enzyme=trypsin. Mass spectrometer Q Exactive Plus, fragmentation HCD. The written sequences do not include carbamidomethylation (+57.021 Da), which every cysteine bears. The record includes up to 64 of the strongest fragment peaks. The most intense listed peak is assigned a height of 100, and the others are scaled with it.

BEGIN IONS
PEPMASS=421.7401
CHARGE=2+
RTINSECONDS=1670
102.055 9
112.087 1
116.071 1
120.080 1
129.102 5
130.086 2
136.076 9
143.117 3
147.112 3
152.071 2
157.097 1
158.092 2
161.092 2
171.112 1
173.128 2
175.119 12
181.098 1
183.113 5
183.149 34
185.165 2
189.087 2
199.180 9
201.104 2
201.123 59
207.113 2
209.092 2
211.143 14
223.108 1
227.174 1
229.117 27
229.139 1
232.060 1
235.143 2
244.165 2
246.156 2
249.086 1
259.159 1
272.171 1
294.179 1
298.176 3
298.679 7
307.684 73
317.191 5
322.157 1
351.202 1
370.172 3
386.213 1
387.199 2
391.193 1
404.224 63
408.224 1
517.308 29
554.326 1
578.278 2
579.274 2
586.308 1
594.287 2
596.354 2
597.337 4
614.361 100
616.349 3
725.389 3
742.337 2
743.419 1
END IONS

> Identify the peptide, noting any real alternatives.
  VEPLSAAR 0.99

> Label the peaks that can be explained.
ion	m/z
y6	614.36
y6^2	307.68
y4	404.22
a2	201.12
int. PL-28	183.15
y5	517.31
b2	229.12
int. PL	211.14
y1	175.12
imm E	102.06
y6-18^2	298.68
y3	317.19
y6-17	597.34
a3	298.18
y7-18	725.39
y1-17	158.09
y4-17	387.20
y2	246.16
y6-18	596.35
y4-18	386.21
y5^2	259.16
imm R-17	112.09

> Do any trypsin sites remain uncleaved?
Zero.

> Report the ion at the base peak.
The m/z 614.361 peak is y6, meaning the last 6 residues (PLSAAR), charge 1+.

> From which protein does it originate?
tripeptidyl-peptidase II (AXG93_2415s1050, A0A176VXA7), residues 858 to 865.

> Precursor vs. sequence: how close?
The error is -0.1 ppm relative to the theoretical m/z of 421.7402.